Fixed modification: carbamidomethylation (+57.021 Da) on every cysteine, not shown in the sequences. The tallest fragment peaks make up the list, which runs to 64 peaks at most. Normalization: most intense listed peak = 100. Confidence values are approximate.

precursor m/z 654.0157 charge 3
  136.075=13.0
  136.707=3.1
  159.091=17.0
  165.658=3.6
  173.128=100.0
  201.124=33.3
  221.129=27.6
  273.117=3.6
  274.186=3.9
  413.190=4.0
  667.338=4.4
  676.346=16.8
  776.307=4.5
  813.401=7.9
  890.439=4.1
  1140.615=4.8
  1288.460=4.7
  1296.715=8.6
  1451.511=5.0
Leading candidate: TVTFSQGVTLIHGLNGMGK (probable, 90%)
Modified residues: none
Chemical formula: C86H142N24O26S
Calculated monoisotopic mass: 1959.0248 Da
Bond coverage: 5 of 18
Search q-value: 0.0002
Species: Nitrososphaera viennensis
Neutral mass: 1959.025 Da
Order not shown by the fragments: T1-V2, T3-Q6, G7-V8, T9-I11, G13-K19
What each peak is:
173.128	a2
201.124	b2
676.346	y7
813.401	y8
1140.615	y11
1296.715	y13

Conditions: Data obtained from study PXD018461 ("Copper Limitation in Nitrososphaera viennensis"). Organism: Nitrososphaera viennensis EN76. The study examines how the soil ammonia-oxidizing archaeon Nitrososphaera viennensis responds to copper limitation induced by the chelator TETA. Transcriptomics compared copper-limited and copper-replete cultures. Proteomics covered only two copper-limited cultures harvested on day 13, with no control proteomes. Recorded for this sample: strain: EN76; material: cells; treatment: copper limitation (TETA chelator); time: 13 days; extract: TRIzol protein extract. The peptides come from proteins digested with trypsin. Instrument of acquisition: Q Exactive Plus. These are deconvoluted peaks, so an ion of higher charge, the precursor included, can appear at its 1+ m/z.